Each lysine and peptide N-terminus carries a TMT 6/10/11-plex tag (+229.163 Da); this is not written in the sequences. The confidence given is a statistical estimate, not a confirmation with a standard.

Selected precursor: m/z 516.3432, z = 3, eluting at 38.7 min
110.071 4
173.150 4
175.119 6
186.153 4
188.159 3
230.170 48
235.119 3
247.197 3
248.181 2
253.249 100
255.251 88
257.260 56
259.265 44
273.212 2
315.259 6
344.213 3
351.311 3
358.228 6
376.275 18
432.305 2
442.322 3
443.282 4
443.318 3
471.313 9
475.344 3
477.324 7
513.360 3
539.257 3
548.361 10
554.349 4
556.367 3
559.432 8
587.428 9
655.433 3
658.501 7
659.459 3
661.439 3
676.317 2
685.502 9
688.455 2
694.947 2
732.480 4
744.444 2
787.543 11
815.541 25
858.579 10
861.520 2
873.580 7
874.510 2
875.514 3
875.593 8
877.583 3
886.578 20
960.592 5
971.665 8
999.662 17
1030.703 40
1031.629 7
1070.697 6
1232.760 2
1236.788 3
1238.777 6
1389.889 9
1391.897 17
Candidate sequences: {"KVEALATK": "99%"}
Mods: only the fixed ones; Elemental formula: C62[13C]12H130N13[15N]3O18; Monoisotopic mass: 1546.0063 Da; Bond coverage: 7 of 7; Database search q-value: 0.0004; Protein: Serine hydroxymethyltransferase (KIW84_015154, A0A9D5H0J0); Position in protein: 505-512; Observed mass: 1546.008 Da; Stretches of unproven order: none
Fragment matches: 230.170: cleaved tag, 358.228: y5-NH3^2+, 376.275: y1, 477.324: y2, 548.361: y3, 559.432: a1, 587.428: b1, 658.501: a2, 661.439: y4, 732.480: y5, 787.543: a3, 815.541: b3, 858.579: a4, 861.520: y6, 886.578: b4, 960.592: y7, 971.665: a5, 999.662: b5, 1070.697: b6

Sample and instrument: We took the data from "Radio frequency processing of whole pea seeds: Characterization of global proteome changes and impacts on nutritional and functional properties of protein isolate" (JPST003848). Material from Lathyrus oleraceus subsp. oleraceus was analysed. The peptides come from proteins digested with trypsin. Instrument used: Q Exactive.